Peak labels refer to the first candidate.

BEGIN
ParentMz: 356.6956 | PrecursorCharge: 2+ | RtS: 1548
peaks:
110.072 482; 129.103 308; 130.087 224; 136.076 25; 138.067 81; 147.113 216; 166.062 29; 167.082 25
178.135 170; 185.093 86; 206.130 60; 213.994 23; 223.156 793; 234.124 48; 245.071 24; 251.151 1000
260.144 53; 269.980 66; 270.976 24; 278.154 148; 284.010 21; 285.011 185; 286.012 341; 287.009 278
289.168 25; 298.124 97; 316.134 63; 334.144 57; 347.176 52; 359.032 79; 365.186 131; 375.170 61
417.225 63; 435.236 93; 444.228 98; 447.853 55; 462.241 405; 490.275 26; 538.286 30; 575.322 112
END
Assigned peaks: 147.113 y1, 278.154 y2, 365.186 y3, 462.241 y4, 575.322 y5, 251.151 b2, 435.236 b4, 129.103 y1-H2O, 130.087 y1-NH3, 260.144 y2-H2O, 347.176 y3-H2O, 444.228 y4-H2O, 417.225 b4-H2O, 223.156 a2, 167.082 PS-H2O internal, 185.093 PS internal, 298.124 PSM-H2O internal, 316.134 PSM internal, 110.072 immonium H
First choice: HLPSMK
Confidence: secure, 99%
Runners-up: -
Precursor error: +4.0 ppm
Bonds covered: 5 of 5
Protein: Protein argonaute-3 (AGO3, Q9H9G7)
Neutral mass: 711.377 Da

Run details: Organism: Homo sapiens. The proteins were cleaved with trypsin. The spectra were recorded with HCD fragmentation.